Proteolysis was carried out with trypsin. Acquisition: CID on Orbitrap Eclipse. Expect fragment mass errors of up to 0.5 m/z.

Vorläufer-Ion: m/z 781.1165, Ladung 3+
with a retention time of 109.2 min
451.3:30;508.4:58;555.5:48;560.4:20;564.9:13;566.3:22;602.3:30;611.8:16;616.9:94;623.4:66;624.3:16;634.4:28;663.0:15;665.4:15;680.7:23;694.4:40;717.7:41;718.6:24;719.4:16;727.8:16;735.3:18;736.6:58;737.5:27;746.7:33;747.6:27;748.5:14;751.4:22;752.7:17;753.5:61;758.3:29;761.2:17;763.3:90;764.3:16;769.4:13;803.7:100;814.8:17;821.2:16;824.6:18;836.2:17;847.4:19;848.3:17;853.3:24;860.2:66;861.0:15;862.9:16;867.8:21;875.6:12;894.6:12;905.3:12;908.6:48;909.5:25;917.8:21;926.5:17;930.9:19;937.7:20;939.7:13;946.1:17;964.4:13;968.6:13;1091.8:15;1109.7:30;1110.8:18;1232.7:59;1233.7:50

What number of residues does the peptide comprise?
Peptide length = 15 residues.

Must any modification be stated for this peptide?
Yes, list a TMTpro tag on the N-terminus and a TMTpro tag on K15.

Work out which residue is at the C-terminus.
That is lysine (K).

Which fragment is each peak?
[(451.3, "y1+"), (508.4, "y2+"), (555.5, "y7++"), (560.4, "b7++"), (616.9, "b8++"), (623.4, "y3+"), (624.3, "y3+ isotope"), (665.4, "b9++"), (717.7, "y10++"), (736.6, "y4+"), (737.5, "y4+ isotope"), (746.7, "b10++"), (803.7, "b11++"), (860.2, "b12++"), (905.3, "y13++"), (908.6, "b5+ or b13-H2O++"), (917.8, "b13++"), (946.1, "b14++"), (1109.7, "y7+"), (1110.8, "y7+ isotope"), (1232.7, "b8+"), (1233.7, "b8+ isotope")]

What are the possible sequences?
1) [TMTpro]-LDLDFPNLPYLLDGK[TMTpro] | confident, 99%

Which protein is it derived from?
Glutathione S-transferase Mu 3 (GSTM3, P21266), residues 57 to 71.

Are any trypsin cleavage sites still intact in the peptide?
Count: 0.

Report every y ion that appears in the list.
y1, y2, y3, y4, y7, y10 and y13.

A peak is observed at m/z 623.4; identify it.
The peak at m/z 623.4 is the ion y3+, which here means the last 3 residues (DGK), charge 1+.